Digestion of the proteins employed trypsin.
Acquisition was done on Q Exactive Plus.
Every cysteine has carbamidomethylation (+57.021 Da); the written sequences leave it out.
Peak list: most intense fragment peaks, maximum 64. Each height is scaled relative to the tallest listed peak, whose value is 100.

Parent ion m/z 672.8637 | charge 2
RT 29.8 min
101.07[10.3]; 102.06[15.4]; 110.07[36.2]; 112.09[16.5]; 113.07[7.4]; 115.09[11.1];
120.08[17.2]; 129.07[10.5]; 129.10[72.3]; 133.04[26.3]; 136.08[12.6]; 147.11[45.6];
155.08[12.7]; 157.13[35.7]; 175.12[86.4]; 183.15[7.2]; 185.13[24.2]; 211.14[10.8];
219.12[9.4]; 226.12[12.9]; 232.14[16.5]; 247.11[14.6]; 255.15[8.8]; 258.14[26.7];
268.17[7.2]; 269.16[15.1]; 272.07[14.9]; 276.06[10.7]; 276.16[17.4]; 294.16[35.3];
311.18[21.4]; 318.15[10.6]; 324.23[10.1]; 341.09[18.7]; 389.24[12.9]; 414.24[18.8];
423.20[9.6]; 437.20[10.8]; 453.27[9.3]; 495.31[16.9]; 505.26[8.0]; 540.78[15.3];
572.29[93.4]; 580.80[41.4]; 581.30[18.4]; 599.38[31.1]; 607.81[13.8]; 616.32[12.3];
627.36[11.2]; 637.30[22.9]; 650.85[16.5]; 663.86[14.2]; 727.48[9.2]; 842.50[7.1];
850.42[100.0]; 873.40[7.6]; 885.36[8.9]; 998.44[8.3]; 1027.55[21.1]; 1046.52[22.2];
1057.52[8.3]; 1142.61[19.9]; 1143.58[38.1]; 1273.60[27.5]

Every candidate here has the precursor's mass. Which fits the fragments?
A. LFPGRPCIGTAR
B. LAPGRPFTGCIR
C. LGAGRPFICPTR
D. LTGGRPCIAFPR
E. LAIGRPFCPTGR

B

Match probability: 99%
Marked peaks: 850.42 (y7); 572.29 (y10-NH3 2+); 175.12 (y1); 580.80 (y10 2+); 1143.58 (y10-NH3); 157.13 (a2); 133.04 (immonium C(cam)); 185.13 (b2); 1046.52 (y9-NH3); 311.18 (int PGR); 120.08 (immonium F); 495.31 (b5); 112.09 (immonium R-NH3); 663.86 (p-H2O 2+); 607.81 (y11-NH3 2+); 226.12 (int APG); 616.32 (y11 2+); 1057.52 (b10); 505.26 (y4)